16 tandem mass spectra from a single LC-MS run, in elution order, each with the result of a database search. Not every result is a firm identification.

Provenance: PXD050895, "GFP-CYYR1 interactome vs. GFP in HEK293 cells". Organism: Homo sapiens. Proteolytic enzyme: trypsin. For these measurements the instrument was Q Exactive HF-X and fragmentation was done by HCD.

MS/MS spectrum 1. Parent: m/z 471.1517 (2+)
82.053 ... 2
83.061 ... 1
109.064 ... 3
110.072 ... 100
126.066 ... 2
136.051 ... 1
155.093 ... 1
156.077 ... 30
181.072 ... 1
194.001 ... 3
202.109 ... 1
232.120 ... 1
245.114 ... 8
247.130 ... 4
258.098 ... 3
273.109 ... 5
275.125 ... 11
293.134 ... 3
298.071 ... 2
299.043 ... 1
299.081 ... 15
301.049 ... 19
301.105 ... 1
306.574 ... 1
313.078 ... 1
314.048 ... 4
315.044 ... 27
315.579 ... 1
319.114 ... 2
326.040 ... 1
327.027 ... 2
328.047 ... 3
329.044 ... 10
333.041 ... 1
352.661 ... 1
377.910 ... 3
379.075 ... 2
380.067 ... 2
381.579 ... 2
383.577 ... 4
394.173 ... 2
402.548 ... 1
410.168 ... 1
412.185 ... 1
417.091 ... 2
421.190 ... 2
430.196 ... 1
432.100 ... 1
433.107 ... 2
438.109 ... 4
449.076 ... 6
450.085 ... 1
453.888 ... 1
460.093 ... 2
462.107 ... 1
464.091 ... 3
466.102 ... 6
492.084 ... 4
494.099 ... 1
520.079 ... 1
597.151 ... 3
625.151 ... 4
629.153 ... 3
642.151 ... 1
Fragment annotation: none
Proposed peptide: no confident match

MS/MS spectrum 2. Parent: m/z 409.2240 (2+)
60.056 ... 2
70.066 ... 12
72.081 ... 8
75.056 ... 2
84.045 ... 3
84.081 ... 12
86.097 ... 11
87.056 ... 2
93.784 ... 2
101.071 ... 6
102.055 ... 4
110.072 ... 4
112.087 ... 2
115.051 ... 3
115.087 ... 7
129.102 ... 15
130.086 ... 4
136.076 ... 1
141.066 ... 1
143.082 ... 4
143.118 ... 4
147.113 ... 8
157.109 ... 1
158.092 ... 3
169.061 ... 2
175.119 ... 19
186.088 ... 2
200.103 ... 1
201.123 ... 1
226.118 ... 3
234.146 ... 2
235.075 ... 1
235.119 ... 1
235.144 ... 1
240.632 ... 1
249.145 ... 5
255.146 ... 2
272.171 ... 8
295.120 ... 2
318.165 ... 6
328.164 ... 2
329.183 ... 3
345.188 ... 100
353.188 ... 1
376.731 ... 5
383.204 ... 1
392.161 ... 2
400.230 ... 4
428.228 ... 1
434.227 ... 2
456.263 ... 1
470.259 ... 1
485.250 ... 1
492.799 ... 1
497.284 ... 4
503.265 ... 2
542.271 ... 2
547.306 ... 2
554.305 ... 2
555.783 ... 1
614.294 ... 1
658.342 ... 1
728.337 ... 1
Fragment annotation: 129.10 y1-H2O, 84.08 imm(K-NH3), 86.10 imm(L/I), 147.11 y1, 115.09 a2, 101.07 imm(Q), 102.06 imm(E), 143.08 b2, 130.09 y1-NH3, 84.05 imm(E-H2O), 329.18 y6-H2O(2+), 234.15 y2, 434.23 y4, 547.31 y5, 658.34 y6-NH3
Proposed peptide: AAQLAESK, probability 0.75 / anything else, probability 0.25
Further peaks fit a co-eluting peptide: GGGRVDEGPQPR [z=3] - 115.05 b2, 175.12 y1, 272.17 y2, 400.23 y3, 497.28 y4, 542.27 b6, 554.31 y5, 728.34 b8

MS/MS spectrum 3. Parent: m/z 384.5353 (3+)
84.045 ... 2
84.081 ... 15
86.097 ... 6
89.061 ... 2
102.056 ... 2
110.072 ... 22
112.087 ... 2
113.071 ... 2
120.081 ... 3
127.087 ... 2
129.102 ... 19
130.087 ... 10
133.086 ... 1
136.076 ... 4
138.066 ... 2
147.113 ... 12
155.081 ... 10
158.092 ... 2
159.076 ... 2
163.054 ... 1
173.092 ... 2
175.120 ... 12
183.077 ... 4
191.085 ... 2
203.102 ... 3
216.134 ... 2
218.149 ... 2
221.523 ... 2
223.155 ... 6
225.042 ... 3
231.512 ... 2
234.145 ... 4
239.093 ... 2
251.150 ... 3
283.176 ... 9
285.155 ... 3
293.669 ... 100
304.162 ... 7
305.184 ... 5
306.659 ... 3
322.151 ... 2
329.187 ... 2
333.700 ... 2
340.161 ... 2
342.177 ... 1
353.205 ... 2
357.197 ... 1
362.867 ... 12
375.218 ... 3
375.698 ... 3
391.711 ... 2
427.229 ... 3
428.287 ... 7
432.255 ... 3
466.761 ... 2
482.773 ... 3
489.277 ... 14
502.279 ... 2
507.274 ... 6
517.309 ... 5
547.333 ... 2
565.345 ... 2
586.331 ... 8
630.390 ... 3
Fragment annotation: none
Proposed peptide: no confident match

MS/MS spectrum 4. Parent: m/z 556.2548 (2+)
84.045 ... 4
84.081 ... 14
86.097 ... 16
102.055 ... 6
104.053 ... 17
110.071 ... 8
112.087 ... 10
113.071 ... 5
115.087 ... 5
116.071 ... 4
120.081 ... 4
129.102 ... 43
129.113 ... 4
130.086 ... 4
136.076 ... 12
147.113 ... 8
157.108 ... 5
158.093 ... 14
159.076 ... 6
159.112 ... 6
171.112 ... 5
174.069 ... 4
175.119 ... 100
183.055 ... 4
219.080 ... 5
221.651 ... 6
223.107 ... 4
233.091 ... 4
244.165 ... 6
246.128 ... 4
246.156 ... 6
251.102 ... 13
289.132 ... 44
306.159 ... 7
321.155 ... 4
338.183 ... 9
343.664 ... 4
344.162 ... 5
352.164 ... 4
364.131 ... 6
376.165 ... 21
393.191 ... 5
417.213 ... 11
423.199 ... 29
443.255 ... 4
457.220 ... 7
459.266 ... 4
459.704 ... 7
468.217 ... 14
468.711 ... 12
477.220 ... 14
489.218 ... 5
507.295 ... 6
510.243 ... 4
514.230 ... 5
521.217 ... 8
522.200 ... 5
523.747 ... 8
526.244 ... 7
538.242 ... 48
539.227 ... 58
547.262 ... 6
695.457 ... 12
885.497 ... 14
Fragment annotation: none
Proposed peptide: none found

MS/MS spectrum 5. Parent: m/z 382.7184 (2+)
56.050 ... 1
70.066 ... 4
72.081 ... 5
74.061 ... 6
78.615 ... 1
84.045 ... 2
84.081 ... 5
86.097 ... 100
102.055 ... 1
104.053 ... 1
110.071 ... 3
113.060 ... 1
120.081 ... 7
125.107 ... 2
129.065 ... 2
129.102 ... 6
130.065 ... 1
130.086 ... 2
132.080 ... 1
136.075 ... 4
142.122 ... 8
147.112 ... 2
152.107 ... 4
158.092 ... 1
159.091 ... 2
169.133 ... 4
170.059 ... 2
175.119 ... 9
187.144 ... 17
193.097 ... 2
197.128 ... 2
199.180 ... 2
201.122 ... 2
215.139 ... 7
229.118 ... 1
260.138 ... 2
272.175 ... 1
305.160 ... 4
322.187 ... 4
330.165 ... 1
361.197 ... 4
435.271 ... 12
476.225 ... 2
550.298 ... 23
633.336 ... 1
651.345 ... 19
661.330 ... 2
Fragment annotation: none
Proposed peptide: none found

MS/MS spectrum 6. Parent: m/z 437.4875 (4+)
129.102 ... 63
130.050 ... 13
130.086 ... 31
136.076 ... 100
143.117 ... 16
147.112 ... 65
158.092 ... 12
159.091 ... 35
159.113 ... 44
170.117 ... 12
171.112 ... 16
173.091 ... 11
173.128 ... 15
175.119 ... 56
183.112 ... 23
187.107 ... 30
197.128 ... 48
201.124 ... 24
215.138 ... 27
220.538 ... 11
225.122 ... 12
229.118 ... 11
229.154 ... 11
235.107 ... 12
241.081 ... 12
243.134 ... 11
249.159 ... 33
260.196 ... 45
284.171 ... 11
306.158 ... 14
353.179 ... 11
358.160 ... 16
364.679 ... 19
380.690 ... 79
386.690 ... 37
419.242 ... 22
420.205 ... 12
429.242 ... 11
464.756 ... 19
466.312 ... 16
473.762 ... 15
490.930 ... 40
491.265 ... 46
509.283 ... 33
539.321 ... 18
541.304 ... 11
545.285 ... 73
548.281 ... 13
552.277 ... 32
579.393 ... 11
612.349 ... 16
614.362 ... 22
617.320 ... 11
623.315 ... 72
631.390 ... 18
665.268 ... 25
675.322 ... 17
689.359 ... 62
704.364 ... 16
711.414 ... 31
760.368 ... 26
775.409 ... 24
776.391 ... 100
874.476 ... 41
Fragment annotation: 136.08 imm(Y), 380.69 y6(2+), 545.29 y14(3+), 623.32 y5, 175.12 y1, 491.27 y13(3+) iso1, 490.93 y13(3+), 249.16 a2, 552.28 y4, 760.37 y6, 419.24 y3-H2O, 158.09 y1-NH3
Proposed peptide: IYAVRVDAVHADVYR, probability 0.85 / anything else, probability 0.15

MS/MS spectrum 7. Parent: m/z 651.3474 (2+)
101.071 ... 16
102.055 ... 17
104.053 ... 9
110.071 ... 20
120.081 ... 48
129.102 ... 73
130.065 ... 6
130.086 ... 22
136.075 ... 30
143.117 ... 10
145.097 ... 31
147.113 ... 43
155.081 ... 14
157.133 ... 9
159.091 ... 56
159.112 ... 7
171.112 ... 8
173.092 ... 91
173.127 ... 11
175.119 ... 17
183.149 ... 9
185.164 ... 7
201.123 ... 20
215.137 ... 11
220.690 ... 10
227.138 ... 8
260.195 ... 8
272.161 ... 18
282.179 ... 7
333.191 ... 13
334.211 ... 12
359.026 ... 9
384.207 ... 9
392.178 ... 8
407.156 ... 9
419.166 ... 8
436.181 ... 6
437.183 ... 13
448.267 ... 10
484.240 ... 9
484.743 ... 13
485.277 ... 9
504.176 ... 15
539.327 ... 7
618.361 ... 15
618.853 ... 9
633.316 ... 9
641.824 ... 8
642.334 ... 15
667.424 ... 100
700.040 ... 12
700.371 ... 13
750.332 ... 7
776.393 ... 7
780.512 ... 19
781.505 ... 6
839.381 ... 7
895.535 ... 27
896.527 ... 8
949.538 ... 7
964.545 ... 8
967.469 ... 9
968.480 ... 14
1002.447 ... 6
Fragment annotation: none
Proposed peptide: unknown

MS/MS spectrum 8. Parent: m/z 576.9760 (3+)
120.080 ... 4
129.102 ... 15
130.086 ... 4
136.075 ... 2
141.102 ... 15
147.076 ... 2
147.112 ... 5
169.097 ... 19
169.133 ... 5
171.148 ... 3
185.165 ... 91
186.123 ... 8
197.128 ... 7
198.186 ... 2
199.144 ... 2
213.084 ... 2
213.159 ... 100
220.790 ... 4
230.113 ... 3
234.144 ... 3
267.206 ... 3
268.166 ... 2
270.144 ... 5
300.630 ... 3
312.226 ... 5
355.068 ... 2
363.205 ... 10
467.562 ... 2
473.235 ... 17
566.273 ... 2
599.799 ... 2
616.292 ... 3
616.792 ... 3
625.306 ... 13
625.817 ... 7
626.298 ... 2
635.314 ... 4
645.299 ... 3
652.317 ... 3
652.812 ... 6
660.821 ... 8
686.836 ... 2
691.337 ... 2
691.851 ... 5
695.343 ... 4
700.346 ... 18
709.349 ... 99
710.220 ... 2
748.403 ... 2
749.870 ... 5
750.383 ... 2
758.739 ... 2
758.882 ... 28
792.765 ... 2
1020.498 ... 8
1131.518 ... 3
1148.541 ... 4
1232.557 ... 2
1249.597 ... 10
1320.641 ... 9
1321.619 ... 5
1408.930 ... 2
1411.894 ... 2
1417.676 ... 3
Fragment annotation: none
Proposed peptide: unassigned

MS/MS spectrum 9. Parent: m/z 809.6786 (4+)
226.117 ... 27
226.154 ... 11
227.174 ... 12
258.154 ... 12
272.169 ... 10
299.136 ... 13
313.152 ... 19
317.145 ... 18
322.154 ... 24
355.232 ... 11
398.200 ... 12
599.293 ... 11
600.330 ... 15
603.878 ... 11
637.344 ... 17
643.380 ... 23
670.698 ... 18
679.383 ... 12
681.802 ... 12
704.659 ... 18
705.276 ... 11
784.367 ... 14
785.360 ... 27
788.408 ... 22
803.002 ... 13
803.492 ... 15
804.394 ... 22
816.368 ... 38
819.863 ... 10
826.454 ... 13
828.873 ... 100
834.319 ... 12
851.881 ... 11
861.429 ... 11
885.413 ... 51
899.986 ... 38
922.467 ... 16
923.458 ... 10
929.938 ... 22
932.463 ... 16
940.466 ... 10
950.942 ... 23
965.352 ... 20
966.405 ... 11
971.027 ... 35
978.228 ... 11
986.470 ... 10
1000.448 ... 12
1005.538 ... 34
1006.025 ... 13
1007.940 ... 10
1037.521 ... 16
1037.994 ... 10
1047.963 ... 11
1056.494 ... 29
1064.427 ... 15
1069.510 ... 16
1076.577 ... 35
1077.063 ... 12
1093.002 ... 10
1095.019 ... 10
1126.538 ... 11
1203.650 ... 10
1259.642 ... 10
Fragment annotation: 816.37 y15(2+), 322.15 y2, 643.38 b6, 965.35 y7, 317.15 b3, 1064.43 y8, 784.37 y15-CH4SO(2+), 299.14 b3-H2O, 803.00 b15(2+), 834.32 y6, 398.20 b4-H2O, 258.15 y2-CH4SO, 851.88 y16(2+), 705.28 y5, 603.88 b11(2+)
Proposed peptide: TNTVKVPKPIKVLDAPGGGSVLVMEHMDM[Oxidation]R, probability 0.80 / TNTVKVPKPIKVLDAPGGGSVLVMEHM[Oxidation]DMR, probability 0.05
The site of the modification is ambiguous.

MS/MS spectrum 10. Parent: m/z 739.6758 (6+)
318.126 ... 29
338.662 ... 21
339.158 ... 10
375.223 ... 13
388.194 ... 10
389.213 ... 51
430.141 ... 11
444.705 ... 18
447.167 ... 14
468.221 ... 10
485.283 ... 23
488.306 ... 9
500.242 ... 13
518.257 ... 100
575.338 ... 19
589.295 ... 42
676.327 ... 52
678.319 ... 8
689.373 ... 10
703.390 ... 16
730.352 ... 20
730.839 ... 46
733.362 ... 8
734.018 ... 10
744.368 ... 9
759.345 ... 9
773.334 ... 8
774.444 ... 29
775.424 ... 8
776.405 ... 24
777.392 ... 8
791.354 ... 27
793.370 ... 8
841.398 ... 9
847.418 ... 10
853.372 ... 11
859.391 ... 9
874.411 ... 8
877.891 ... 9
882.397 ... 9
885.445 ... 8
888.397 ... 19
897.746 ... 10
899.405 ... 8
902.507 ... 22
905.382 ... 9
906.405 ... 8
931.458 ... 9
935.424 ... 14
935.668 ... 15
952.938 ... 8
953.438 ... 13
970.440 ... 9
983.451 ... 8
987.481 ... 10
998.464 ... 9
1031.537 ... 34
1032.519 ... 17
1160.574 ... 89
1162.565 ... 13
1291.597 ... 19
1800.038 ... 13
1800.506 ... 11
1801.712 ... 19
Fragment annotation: 518.26 y4, 676.33 y6, 389.21 y3, 589.30 y5, 791.35 y7, 338.66 y6(2+), 888.40 y8, 444.71 y8(2+), 500.24 y4-H2O, 468.22 b4-H2O, 388.19 b7-H2O(2+), 339.16 b6-NH3(2+), 773.33 y7-H2O
Proposed peptide: QQTQHAVEGDCDIHVLKQDGQFSVLFTKCDSSPDSAEDVR, probability 0.60 / anything else, probability 0.40

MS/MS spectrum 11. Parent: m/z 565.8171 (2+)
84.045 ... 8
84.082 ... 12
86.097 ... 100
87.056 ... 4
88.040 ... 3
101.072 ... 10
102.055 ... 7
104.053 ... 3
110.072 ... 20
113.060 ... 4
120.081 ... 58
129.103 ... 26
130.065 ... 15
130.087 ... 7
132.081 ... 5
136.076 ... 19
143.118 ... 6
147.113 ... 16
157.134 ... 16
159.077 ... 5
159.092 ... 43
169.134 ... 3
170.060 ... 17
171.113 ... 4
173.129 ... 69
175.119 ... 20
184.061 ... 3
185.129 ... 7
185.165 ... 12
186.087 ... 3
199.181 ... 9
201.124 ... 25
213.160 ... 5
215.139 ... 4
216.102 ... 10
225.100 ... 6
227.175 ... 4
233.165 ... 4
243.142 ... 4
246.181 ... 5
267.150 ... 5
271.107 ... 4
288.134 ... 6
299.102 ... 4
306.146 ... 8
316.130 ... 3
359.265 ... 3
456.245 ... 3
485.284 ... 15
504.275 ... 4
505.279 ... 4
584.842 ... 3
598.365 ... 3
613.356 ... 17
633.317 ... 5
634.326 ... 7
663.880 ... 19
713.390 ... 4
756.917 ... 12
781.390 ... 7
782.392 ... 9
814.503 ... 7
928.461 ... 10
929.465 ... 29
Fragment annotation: 86.10 imm(L/I), 159.09 imm(W), 129.10 y1-H2O, 147.11 y1, 84.08 imm(K-NH3), 84.05 imm(E-H2O), 814.50 y8, 130.09 y1-NH3, 102.06 imm(E), 288.13 a2, 246.18 y2, 88.04 imm(D), 359.27 y3, 316.13 b2
Proposed peptide: WEGDAVLIVK isolated at M+1, probability 0.25 / anything else, probability 0.75

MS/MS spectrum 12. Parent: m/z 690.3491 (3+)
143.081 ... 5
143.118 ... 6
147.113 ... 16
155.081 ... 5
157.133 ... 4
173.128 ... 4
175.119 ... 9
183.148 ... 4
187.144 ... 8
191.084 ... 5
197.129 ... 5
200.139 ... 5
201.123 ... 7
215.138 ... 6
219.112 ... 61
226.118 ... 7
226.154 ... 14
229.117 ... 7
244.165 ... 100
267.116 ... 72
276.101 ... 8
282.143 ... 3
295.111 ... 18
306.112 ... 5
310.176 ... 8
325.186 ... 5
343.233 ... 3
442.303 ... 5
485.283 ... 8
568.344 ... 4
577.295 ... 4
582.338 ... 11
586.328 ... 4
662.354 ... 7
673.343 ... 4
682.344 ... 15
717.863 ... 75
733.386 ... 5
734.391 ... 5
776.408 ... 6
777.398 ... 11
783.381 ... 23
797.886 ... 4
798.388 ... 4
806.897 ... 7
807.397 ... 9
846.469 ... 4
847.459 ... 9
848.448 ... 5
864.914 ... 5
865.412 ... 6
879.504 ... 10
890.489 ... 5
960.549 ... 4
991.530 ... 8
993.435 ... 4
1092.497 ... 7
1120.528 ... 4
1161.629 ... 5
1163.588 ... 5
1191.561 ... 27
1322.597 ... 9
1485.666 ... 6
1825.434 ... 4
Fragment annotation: none
Proposed peptide: none found

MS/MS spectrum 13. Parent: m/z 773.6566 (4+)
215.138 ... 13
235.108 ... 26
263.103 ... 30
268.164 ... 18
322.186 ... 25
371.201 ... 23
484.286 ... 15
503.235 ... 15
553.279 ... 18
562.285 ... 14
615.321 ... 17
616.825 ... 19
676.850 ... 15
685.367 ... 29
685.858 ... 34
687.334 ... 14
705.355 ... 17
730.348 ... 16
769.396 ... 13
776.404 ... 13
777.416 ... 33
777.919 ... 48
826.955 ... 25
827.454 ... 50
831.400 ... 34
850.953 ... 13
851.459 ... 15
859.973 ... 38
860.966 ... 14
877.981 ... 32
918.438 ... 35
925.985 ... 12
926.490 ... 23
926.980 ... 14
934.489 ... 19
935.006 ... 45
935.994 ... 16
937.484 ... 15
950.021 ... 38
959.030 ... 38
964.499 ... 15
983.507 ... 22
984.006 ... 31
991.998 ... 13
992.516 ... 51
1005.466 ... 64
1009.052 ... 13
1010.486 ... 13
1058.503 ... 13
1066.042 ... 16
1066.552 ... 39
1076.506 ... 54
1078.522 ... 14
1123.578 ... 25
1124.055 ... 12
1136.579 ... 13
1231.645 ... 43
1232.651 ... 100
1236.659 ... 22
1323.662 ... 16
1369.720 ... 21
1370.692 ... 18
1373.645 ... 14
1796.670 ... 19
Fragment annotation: 1005.47 y9, 1076.51 y10, 827.45 y24(3+), 859.97 b16(2+), 950.02 b18-H2O(2+), 959.03 b18(2+), 918.44 y8, 831.40 y7, 1123.58 b10, 371.20 y3, 1236.66 b11, 553.28 b10-H2O(2+), 268.16 internal PAV, 615.32 y5, 730.35 y6, 484.29 y4, 503.24 y9(2+), 851.46 b16-NH3(2+), 562.29 b10(2+), 687.33 y13(2+), 1058.50 y10-H2O, 769.40 prec-NH3(4+), 1010.49 b9, 850.95 b16-H2O(2+)
Proposed peptide: QDDRPPLTSLLSKPAVPTVASSTDMLHSK, probability 0.99

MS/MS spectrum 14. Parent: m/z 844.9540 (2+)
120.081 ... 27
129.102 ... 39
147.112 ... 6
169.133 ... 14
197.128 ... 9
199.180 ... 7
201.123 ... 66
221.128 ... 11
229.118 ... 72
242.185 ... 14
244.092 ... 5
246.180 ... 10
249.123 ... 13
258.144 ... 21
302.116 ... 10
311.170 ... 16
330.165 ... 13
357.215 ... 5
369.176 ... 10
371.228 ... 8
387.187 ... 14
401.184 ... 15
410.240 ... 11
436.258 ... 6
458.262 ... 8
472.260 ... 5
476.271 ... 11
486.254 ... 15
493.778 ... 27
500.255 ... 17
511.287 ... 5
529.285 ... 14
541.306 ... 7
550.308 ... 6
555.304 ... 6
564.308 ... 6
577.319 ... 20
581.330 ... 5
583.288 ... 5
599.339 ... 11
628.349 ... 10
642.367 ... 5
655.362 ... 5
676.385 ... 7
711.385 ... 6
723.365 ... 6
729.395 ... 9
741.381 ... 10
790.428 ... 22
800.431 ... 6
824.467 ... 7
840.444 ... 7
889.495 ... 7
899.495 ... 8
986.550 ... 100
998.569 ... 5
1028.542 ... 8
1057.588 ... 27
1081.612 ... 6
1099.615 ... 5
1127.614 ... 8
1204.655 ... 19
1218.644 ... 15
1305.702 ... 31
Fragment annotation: none
Proposed peptide: unassigned
Some peaks fit a peptide that may have been co-isolated: VETGVLKPGM[Oxidation]VVTFAPVNVTTEVK [z=3] - 147.11 y1, 229.12 b2, 246.18 y2, 330.17 b3, 387.19 b4, 476.27 y4, 486.25 b5, 577.32 y5, 599.34 b6, 676.39 y6, 790.43 y7, 889.50 y8, 986.55 y9, 1028.54 b10, 1057.59 y10, 1127.61 b11, 1204.66 y11, 1305.70 y12

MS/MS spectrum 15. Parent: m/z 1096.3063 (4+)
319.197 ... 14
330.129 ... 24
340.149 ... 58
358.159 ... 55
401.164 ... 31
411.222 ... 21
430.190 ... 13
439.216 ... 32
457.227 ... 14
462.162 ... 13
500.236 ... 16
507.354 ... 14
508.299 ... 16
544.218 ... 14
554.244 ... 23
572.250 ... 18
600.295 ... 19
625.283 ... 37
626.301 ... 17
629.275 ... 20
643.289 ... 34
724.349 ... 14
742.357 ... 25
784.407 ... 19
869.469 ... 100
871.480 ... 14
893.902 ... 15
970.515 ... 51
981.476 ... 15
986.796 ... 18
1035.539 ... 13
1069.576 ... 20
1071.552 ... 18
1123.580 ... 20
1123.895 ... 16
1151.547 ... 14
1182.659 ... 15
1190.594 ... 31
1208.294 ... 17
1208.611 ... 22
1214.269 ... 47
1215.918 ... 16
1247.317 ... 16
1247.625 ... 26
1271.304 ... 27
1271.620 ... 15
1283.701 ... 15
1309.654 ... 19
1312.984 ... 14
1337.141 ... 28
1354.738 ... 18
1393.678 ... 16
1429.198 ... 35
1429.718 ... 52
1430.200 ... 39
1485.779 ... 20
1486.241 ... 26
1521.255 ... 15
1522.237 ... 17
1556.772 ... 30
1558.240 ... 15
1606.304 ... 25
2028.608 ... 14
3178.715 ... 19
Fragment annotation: none
Proposed peptide: no confident match

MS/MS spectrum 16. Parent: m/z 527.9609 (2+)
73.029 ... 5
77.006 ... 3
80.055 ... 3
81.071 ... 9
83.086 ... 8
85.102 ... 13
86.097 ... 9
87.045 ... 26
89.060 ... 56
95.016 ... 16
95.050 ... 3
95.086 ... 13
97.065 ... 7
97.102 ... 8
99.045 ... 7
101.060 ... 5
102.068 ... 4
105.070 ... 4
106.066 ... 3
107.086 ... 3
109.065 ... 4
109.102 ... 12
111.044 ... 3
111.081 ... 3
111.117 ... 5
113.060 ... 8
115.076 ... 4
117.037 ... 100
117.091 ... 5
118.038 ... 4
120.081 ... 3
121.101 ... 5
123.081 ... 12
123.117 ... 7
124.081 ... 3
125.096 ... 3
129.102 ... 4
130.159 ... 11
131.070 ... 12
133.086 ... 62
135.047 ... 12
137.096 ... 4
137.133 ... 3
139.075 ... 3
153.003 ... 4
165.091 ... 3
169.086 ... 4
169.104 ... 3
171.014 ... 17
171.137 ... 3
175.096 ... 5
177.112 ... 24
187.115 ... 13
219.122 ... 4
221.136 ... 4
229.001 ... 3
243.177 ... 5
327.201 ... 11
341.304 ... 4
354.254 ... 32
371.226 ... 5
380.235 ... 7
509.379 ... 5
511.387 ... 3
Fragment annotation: none
Proposed peptide: unknown